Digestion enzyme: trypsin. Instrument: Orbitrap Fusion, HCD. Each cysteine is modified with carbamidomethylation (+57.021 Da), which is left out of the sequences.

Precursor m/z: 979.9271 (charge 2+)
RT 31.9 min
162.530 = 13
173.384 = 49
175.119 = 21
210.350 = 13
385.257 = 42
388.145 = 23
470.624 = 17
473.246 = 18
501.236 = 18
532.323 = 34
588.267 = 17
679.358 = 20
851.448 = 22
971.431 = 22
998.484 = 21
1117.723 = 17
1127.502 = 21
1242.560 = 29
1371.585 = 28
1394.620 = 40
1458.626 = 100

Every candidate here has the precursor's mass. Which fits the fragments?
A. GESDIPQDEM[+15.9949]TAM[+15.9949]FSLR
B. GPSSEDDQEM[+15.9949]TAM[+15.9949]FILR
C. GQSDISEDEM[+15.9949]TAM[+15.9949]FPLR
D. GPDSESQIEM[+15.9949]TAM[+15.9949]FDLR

Answer: C
b and y ion matches: 1 for A, 1 for B, 13 for C and 1 for D.

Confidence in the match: secure, 99%
Ions assigned: 1458.626 [y12], 385.257 [y3], 1394.620 [y12-CH4SO], 532.323 [y4], 1242.560 [y10], 1371.585 [y11], 388.145 [b4], 971.431 [precursor-NH3^2+], 851.448 [y7], 998.484 [y8], 1127.502 [y9], 175.119 [y1], 679.358 [y5], 501.236 [b5], 588.267 [b6]